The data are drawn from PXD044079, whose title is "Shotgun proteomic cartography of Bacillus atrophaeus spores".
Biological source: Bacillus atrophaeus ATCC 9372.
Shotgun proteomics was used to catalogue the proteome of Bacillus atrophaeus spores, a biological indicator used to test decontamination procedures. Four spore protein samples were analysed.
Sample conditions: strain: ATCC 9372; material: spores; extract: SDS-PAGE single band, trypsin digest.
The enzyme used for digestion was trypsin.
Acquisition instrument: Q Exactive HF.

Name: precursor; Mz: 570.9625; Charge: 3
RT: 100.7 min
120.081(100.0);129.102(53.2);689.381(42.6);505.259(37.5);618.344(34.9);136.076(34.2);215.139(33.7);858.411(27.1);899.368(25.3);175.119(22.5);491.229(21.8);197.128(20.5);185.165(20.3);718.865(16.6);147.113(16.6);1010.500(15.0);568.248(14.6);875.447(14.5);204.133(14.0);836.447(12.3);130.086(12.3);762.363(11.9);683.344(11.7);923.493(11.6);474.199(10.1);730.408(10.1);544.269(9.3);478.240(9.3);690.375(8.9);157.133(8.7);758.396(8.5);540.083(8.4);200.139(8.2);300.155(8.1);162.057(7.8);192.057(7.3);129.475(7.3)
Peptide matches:
1) QFNTPISSFALTQEK - 99%
Calculated monoisotopic mass: 1709.8625 Da; Precursor error: +1.9 ppm; Bond coverage: 8 of 14; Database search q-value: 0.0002; Neutral mass: 1709.866 Da; Residues whose order the peaks leave open: Q1-T4, P5-I6, T12-E14
Ion assignments: immonium F = 120.08 | y(1)-H2O = 129.10 | y(1)-NH3 = 130.09 | y(1) = 147.11 | int LT-H2O = 197.13 | int LT = 215.14 | b(4)-NH3 = 474.20 | b(4) = 491.23 | y(4) = 505.26 | y(5) = 618.34 | b(6)-H2O = 683.34 | y(6) = 689.38 | y(7) = 836.45 | b(8)-NH3 = 858.41 | y(8) = 923.49 | y(9) = 1010.50